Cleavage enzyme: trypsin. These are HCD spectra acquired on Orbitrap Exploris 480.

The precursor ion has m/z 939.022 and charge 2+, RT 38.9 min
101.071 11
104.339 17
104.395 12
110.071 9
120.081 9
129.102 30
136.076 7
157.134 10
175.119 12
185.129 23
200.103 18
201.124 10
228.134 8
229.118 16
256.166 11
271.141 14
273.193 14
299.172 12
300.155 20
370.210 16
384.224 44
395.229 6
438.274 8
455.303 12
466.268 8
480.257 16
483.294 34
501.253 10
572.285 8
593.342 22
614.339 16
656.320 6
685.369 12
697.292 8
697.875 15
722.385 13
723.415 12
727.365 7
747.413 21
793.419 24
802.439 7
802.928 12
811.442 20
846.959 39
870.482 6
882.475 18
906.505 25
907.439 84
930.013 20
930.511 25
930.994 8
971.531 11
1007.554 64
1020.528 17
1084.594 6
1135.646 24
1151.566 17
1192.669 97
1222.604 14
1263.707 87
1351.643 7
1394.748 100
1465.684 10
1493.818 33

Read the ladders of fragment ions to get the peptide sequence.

The precursor ion (m/z 939.022, charge 2+) has a neutral mass of 1876.029 Da.

y-ion series, C-terminus onward, starting at 19.018 (water plus a proton):
y1 175.119: +156.101 = R
y(n) 480.257: +305.138 = an open gap
y(n) 593.342: +113.085 = L/I
y(n) 722.385: +129.043 = E
y(n) 793.419: +71.034 = A
y(n) 906.505: +113.086 = L/I
y(n) 1007.554: +101.049 = T
y(n) 1135.646: +128.092 = K
y(n) 1192.669: +57.023 = G
y(n) 1263.707: +71.038 = A
y(n) 1394.748: +131.041 = M
y(n) 1493.818: +99.070 = V
From the final y ion to the full peptide (MH+): 383.22 = an open gap

b ions read from the N-terminal end; the starting point is a proton (1.007):
b2 185.129: +184.122 = a gap that could be A + L/I
b3 256.166: +71.037 = A
b4 384.224: +128.058 = Q
b5 483.294: +99.070 = V
b6 614.339: +131.045 = M
b7 685.369: +71.030 = A
b9 870.482: +185.113 = a gap that could be G + K
b10 971.531: +101.049 = T

Combined: [184.122 Da]AQVMAGKTLAEL[305.138 Da]R. These steps give only the mass of each gap. I and L are not distinguished.

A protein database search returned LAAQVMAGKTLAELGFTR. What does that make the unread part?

LA weighs 184.121, for the gap of 184.122.
GFT weighs 305.138, for the gap of 305.138.
Total: 1876.024 Da calculated, 1876.029 Da from the precursor.

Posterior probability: 0.99
Ion assignments: 1394.748 (y13); 1192.669 (y11); 1263.707 (y12); 1007.554 (y9); 384.224 (b4); 846.959 (y16++); 483.294 (b5); 1493.818 (y14); 930.511 (parent-NH3++); 906.505 (y8); 1135.646 (y10); 793.419 (y7); 185.129 (b2); 593.342 (y5); 747.413 (y14++); 811.442 (y15++); 300.155 (int ELG); 930.013 (parent-H2O++); 200.103 (int AQ); 882.475 (y17++); 614.339 (b6); 480.257 (y4); 370.210 (int AAQV); 697.875 (y13++); 271.141 (int AAQ); 722.385 (y6); 685.369 (b7); 299.172 (int AQV); 802.928 (y15-NH3++); 175.119 (y1); 971.531 (b10); 256.166 (b3); 101.071 (imm Q); 157.134 (a2); 120.081 (imm F); 228.134 (int QV); 466.268 (b5-NH3); 802.439 (y15-H2O++); 870.482 (b9)